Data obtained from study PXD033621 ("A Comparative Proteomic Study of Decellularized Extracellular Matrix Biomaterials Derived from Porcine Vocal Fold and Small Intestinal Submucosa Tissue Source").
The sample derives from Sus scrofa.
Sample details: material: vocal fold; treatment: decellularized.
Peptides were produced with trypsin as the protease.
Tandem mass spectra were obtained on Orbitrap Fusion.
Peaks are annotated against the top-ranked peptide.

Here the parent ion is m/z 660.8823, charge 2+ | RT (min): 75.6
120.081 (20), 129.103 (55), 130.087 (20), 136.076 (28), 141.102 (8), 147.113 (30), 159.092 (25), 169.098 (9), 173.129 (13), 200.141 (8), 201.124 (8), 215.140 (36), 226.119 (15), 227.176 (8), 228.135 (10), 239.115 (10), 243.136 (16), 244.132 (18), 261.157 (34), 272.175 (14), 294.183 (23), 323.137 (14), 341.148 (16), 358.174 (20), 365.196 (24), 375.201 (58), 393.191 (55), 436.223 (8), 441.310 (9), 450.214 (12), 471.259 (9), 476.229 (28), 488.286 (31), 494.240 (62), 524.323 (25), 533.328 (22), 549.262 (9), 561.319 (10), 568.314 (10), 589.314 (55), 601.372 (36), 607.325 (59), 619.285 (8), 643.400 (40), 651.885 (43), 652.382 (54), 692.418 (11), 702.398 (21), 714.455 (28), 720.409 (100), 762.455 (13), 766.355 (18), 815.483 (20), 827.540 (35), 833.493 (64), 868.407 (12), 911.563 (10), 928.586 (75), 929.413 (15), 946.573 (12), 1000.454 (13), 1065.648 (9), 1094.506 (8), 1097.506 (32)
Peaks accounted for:
* 147.113 = y1
* 261.157 = y2
* 375.201 = y3
* 488.286 = y4
* 601.372 = y5
* 714.455 = y6
* 827.540 = y7
* 928.586 = y8
* 1065.648 = y9
* 533.328 = y9++
* 393.191 = b3
* 494.240 = b4
* 607.325 = b5
* 720.409 = b6
* 833.493 = b7
* 946.573 = b8
* 129.103 = y1-H2O
* 130.087 = y1-NH3
* 244.132 = y2-NH3
* 358.174 = y3-NH3
* 471.259 = y4-NH3
* 911.563 = y8-NH3
* 524.323 = y9-H2O++
* 476.229 = b4-H2O
* 589.314 = b5-H2O
* 702.398 = b6-H2O
* 815.483 = b7-H2O
* 228.135 = a2
* 365.196 = a3
* 692.418 = a6
* 651.885 = p-H2O++
* 652.382 = p-NH3++
* 215.140 = int. TL
* 227.176 = int. LI
* 239.115 = int. HT
* 441.310 = int. TLIL
Rank 1: [+27.9949]-NLHTLILINNK
Confidence in the match: 90%
Alternatives: -
Chemical formula: C59H101N17O17; Bond coverage: 9 of 10; Measured neutral mass: 1319.750 Da; Order taken from the database: N1-L2